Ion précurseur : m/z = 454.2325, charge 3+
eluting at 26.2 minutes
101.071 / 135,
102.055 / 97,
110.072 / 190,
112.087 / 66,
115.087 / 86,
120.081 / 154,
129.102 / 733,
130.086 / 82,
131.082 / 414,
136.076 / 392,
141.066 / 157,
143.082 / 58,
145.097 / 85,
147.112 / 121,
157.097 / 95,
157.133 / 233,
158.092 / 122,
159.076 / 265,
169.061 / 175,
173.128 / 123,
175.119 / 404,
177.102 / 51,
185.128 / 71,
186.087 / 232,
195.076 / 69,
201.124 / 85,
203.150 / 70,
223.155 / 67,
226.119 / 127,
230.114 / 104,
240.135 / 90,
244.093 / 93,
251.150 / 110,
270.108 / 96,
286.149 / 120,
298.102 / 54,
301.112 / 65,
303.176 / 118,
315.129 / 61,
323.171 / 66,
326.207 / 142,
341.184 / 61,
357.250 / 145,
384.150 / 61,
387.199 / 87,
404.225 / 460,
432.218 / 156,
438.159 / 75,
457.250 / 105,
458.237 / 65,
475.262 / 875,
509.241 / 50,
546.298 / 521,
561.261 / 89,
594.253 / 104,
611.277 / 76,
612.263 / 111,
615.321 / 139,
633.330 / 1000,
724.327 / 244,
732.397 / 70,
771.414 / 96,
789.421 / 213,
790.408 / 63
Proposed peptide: ANEGTVGVSAATQR
Match confidence: 99%
PTMs: none; Monoisotopic mass: 1359.6743 Da; Precursor mass error: +1.0 ppm; Bond coverage: 10 of 13; Order not shown by the fragments: A1-N2, G4-V6
Peak identities: 175.119: y1 | 303.176: y2 | 404.225: y3 | 475.262: y4 | 546.298: y5 | 633.330: y6 | 732.397: y7 | 789.421: y8 | 186.087: b2 | 315.129: b3 | 286.149: y2-NH3 | 387.199: y3-NH3 | 457.250: y4-H2O | 458.237: y4-NH3 | 615.321: y6-H2O | 771.414: y8-H2O | 169.061: b2-NH3 | 298.102: b3-NH3 | 611.277: b7-H2O | 612.263: b7-NH3 | 158.092: a2 | 115.087: int(AA-CO) | 129.102: int(VG-CO) | 131.082: int(GT-CO) | 141.066: int(GT-H2O) | 143.082: int(AA) | 157.097: int(VG) | 159.076: int(GT) | 173.128: int(TV-CO) | 201.124: int(TV) | 230.114: int(TQ) | 244.093: int(NE) | 301.112: int(NEG) | 101.071: imm Q | 102.055: imm E | 112.087: imm R-NH3

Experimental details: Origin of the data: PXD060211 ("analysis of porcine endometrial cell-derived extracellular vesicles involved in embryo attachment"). Source organism: Sus scrofa domesticus. Sample conditions: strain: primary endometrial cells; material: extracellular vesicles from cell culture medium; medium: DMEM without fetal bovine serum. Digest: trypsin. Tandem mass spectra were obtained on Q Exactive.